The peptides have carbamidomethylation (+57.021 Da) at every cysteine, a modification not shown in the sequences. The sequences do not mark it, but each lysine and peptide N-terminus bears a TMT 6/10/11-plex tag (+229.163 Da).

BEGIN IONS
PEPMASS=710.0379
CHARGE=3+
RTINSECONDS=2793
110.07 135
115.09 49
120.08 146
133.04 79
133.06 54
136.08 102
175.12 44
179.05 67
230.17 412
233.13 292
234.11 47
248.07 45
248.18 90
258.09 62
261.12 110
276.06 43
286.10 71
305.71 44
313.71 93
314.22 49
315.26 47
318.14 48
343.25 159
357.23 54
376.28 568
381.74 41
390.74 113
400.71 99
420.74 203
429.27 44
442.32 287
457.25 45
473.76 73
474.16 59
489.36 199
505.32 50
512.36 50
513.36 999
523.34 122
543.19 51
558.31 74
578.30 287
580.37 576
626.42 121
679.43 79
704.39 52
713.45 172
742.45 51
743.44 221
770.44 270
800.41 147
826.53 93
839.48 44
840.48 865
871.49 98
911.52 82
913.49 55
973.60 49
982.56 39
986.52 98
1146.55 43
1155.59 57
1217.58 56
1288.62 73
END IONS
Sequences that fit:
1) LVAPCTN(+0.98)CAAPYGFK (confidence 0.99)
Monoisotopic mass: 2127.0899 Da
Share of listed intensity explained: 69%
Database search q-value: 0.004
From protein: Integrin beta (A0A0G3BIA0)
Residues: 217-231
Measured neutral mass: 2127.092 Da
Peak assignments:
b3	513.36
y5	840.48
y3	580.37
y1	376.28
whole tag	230.17
int PY-CO	233.13
b2	442.32
b5	770.44
y4	743.44
y5(2+)	420.74
b1	343.25
immonium F	120.08
y2	523.34
int PY	261.12
immonium Y	136.08
b7	986.52
b6	871.49
y6	911.52
immonium C(cam)	133.04
b10	1288.62
int PC	258.09
int PCTN(+0.98)	474.16
b9	1217.58
a5	742.45
int PYG	318.14
a1	315.26
int N(+0.98)C-CO	248.07
int N(+0.98)C	276.06
b8	1146.55
y7	982.56

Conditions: Source organism: Eriocheir sinensis. Sample conditions: material: androgenic gland. Cleaved with trypsin. Spectra from Q Exactive HF, fragmentation method HCD.